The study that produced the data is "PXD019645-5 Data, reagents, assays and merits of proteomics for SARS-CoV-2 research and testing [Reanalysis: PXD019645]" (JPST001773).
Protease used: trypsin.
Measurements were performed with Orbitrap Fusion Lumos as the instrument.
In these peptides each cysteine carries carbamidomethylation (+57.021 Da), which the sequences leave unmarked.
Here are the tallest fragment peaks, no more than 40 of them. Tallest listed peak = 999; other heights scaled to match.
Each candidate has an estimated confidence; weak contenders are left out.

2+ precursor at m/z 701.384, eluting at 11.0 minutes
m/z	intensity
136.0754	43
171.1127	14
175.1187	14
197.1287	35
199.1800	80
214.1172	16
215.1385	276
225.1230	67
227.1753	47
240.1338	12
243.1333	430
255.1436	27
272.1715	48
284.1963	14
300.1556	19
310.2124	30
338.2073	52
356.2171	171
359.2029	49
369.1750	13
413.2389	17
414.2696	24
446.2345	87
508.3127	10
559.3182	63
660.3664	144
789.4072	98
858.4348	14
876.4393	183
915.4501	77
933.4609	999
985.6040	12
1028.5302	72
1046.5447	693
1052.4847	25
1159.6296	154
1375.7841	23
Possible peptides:
1. ELILGSETLSSPR 99%
PTMs: none
Elemental formula: C60H104N16O22
Explained intensity: 94%
Bond coverage: 11 of 12
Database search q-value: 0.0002
Stretches of unproven order: E1-L2
Fragment assignments:
int(LG)	171.1127
y1+	175.1187
int(LI-CO)	199.1800
a2+	215.1385
b2-H2O+	225.1230
int(LI)	227.1753
b2+	243.1333
y2-NH3+	255.1436
y2+	272.1715
int(ILG)	284.1963
b3-H2O+	338.2073
b3+	356.2171
y3+	359.2029
y4+	446.2345
b5-H2O+	508.3127
y5+	559.3182
y6+	660.3664
y7+	789.4072
y8-H2O+	858.4348
y8+	876.4393
y9-H2O+	915.4501
y9+	933.4609
y10-H2O+	1028.5302
y10+	1046.5447
y11+	1159.6296